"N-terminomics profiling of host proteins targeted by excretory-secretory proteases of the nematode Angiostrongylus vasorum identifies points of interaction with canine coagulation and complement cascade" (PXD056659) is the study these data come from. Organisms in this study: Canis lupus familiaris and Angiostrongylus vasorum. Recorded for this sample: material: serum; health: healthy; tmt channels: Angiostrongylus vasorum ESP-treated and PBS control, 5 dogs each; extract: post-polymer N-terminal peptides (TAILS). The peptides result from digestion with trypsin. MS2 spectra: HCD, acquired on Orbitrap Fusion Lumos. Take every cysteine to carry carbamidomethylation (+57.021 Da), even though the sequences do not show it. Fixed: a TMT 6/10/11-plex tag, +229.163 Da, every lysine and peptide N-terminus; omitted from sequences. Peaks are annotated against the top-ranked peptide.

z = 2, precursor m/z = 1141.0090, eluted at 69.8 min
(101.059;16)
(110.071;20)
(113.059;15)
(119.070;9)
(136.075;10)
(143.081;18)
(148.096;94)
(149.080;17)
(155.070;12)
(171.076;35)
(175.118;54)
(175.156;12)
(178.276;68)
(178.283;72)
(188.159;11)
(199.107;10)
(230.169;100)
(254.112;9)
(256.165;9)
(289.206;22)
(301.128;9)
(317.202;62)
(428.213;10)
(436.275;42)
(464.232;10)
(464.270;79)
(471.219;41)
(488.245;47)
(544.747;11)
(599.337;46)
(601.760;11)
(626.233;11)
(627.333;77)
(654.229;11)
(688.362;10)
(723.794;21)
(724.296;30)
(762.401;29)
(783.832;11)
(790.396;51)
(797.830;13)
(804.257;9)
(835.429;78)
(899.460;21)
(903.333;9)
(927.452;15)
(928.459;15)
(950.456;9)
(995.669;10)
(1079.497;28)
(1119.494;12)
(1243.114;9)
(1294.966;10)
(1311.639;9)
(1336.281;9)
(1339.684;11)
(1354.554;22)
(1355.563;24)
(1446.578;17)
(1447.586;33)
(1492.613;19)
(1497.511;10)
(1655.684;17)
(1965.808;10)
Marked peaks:
  110.07 imm(H)
  136.08 imm(Y)
  175.12 y1+
  199.11 int(TP)
  230.17 whole tag
  289.21 a1+
  301.13 int(YH)
  317.20 b1+
  436.28 a2+
  464.27 b2+
  471.22 y4-NH3+
  488.25 y4+
  599.34 a3+
  627.33 b3+
  688.36 y6+
  723.79 b9++
  724.30 b9++ isotope
  762.40 a4+
  790.40 b4+
  835.43 y7+
  899.46 a5+
  927.45 b5+
  928.46 b5+ isotope
  950.46 y8+
  1079.50 y9+
  1354.55 y11+
  1355.56 y11+ isotope
  1446.58 b9+
Peptide call: SFYYHCDEDFVTPSER
Certainty: 99%
Formula: C99[13C]4H142N23[15N]O33S
Share of listed intensity explained: 60%
Bonds covered: 11 of 15
Observed mass: 2280.003 Da
Stretches of unproven order: C6-D7, V11-T12, P13-E15